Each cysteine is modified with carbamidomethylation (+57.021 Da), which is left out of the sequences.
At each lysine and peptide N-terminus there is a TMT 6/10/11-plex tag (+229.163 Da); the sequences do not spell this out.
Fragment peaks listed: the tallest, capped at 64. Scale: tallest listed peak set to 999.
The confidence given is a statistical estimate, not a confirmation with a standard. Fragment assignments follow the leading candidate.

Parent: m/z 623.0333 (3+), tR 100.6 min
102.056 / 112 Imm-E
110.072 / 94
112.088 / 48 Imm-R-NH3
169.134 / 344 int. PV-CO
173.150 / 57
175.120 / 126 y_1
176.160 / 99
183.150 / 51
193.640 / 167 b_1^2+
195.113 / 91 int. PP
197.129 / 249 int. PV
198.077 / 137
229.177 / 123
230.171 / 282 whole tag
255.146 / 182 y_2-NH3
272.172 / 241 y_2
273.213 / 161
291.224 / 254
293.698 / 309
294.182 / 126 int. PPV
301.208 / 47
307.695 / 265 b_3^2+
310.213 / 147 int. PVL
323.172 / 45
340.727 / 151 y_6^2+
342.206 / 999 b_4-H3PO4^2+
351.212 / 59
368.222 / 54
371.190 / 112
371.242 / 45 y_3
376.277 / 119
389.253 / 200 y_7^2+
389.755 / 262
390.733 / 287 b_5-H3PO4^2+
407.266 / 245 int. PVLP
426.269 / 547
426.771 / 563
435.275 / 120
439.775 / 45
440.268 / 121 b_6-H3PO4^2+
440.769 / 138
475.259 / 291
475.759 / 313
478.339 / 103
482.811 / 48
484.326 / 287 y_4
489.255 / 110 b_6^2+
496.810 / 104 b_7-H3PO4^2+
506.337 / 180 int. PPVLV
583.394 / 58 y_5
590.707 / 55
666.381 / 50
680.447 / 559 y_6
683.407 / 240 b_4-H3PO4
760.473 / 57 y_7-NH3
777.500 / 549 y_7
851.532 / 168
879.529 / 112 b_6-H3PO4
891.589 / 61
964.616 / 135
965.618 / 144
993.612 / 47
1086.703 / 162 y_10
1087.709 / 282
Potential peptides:
* RVES[+79.9663]PVLPPVLVPR, 99%
Modifications: phosphorylation on S4
Theoretical neutral mass: 1866.0695 Da
Error: +4.6 ppm
Explained intensity: 57%
Bond coverage: 11 of 13
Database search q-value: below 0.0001
Precursor neutral mass: 1866.078 Da

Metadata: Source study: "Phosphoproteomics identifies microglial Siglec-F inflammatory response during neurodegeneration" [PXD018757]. Source species: Mus musculus. Sample details: method: TMT labelled, phosphopeptide enrichment, LC-MS/MS. Protein cleavage by trypsin. Precursor fragmentation: HCD.